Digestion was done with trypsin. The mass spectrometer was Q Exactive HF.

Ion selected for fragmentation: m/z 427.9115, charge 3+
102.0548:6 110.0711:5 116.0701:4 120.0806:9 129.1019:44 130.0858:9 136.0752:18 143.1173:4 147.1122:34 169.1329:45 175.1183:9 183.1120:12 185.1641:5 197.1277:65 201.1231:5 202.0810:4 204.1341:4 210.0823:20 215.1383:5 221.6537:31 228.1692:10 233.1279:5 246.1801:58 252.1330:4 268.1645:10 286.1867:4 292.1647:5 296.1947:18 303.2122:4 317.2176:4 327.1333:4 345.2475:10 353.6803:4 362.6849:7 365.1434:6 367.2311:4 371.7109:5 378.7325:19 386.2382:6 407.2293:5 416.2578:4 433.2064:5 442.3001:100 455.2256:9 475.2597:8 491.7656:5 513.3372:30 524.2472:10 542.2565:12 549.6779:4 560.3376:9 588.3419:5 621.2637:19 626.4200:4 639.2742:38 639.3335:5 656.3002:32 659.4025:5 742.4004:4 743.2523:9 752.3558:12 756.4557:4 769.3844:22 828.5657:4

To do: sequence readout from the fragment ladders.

From precursor m/z 427.9115 and charge 3+, the neutral mass comes to 1280.713 Da.

Beginning at water plus a proton (19.018), read the y ions from the C-terminus:
y1 147.1122: +128.0944 = K
y2 246.1801: +99.0679 = V
y3 345.2475: +99.0674 = V
y4 442.3001: +97.0526 = P
y5 513.3372: +71.0371 = A
y6 626.4200: +113.0828 = L/I
Step from the last y ion to MH+: 655.30 = a gap, not read here

From the N-terminus, the b series, with one proton (1.007) as its origin:
b2 292.1647: +291.1574 = possibly K + Y
b3 455.2256: +163.0609 = Y
b4 542.2565: +87.0309 = S
b5 656.3002: +114.0437 = N
b6 769.3844: +113.0842 = L/I

Sequence with mass gaps: <291.1574>YSNLAPVVK. L stands for leucine or isoleucine, which have the same mass.

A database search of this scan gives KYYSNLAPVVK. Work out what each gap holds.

291.1574: KY, 291.158 by calculation
Whole peptide: calculated 1280.713 Da, measured 1280.713.

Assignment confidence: 99%
Annotated peaks:
129.10,y1-H2O+
130.09,y1-NH3+
136.08,Y immonium
147.11,y1+
169.13,PV-CO internal
197.13,PV internal
202.08,SN internal
221.65,y4++
228.17,y2-H2O+
246.18,y2+
268.16,APV internal
292.16,b2+
296.19,PVV internal
327.13,YY internal
345.25,y3+
365.14,YSN internal
367.23,APVV internal
442.30,y4+
455.23,b3+
513.34,y5+
524.25,b4-H2O+
542.26,b4+
626.42,y6+
639.27,b5-NH3+
656.30,b5+
752.36,b6-NH3+
769.38,b6+